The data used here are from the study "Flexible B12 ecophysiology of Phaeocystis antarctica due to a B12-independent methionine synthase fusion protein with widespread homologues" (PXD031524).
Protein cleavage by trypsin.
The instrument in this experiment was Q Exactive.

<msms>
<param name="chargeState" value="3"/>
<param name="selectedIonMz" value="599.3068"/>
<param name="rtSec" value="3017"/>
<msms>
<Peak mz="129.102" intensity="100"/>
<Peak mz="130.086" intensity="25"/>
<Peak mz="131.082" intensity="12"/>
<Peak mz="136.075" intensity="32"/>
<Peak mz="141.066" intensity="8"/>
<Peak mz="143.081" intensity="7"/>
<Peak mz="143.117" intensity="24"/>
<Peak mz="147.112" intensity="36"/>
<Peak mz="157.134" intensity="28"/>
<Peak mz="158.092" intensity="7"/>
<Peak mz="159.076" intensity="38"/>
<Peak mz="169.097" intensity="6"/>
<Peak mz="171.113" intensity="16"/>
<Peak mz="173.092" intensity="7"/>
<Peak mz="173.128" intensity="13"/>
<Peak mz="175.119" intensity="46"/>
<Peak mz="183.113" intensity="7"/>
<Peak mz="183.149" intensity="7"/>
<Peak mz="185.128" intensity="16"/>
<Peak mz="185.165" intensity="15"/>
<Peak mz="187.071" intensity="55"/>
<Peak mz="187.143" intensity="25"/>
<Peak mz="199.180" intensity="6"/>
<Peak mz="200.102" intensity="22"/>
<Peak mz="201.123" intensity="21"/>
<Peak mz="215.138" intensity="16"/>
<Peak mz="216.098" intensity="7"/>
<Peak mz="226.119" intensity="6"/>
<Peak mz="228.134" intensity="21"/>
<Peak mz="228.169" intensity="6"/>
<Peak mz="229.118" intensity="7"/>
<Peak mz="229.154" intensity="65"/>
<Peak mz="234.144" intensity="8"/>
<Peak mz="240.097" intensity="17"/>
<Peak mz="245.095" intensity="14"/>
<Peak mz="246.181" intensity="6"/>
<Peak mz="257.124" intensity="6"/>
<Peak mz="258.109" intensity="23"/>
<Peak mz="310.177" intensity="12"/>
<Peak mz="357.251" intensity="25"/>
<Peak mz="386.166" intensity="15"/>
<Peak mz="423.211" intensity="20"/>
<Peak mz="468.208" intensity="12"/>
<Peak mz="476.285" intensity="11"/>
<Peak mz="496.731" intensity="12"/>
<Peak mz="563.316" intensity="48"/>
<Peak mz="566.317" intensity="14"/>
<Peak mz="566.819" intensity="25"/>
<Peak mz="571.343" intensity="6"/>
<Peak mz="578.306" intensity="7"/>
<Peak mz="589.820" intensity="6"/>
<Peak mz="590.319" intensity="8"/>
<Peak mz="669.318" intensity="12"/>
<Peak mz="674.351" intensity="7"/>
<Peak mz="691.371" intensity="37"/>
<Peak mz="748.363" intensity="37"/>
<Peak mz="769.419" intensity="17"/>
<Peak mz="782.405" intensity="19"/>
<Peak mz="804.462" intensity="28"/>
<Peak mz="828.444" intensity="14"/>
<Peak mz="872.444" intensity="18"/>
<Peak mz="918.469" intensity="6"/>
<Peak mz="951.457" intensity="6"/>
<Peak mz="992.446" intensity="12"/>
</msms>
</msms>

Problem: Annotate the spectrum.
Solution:
y1 +R	175.119
y4 +TSL	476.285
y5 +S	563.316
y6 +Q	691.371
y7 +L	804.462
b2 +AL	185.128
b6	748.363
b7++ +P	423.211
b8 +M[Oxidation]	992.446
b8++	496.731
y1-NH3	158.092
y6-NH3	674.351
a2	157.134
immonium Y	136.075

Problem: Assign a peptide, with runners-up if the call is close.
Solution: ALDRYEPM[Oxidation]LQSTSLR [99%]

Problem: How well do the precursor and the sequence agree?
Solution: Calculation gives m/z 599.3051, hence an error of +2.9 ppm.